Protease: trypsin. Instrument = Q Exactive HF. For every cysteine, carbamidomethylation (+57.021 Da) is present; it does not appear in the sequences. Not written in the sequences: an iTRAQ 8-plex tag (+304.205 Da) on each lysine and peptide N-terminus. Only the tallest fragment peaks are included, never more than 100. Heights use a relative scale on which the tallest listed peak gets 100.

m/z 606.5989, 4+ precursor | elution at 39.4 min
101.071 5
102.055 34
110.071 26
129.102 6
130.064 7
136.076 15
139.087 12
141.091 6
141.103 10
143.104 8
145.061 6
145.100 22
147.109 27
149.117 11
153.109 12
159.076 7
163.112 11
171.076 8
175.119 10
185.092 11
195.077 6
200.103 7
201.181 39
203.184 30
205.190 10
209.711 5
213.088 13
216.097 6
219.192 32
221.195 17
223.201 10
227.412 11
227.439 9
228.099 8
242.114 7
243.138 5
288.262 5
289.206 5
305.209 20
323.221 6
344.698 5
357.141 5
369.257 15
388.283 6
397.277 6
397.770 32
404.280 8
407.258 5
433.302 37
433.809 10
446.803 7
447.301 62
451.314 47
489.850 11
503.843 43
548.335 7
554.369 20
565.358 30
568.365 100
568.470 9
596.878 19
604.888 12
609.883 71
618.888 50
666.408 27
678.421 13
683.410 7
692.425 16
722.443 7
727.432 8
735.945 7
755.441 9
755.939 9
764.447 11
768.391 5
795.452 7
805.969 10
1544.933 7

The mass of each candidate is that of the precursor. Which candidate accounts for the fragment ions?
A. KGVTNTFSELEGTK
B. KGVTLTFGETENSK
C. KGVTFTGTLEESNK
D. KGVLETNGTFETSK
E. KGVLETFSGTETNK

E
Totals of matched b and y ions: 4 for A, 7 for B, 5 for C, 7 for D and 13 for E.

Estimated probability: 99%
Fragment assignments:
568.365 → b5(2+)
609.883 → b6-H2O(2+)
447.301 → b3(2+)
618.888 → b6(2+)
451.314 → y1
503.843 → b4(2+)
433.302 → y1-H2O
102.055 → Imm-E
397.770 → b2(2+)
565.358 → y2
666.408 → y3
305.209 → intact tag
692.425 → b7(2+)
369.257 → b1(2+)
764.447 → b9(2+)
805.969 → b10-H2O(2+)
755.939 → b9-NH3(2+)
755.441 → b9-H2O(2+)
727.432 → b8-NH3(2+)
548.335 → y2-NH3
683.410 → b7-H2O(2+)
795.452 → y4
735.945 → b8(2+)
159.076 → int GT
216.097 → int TN
145.061 → int SG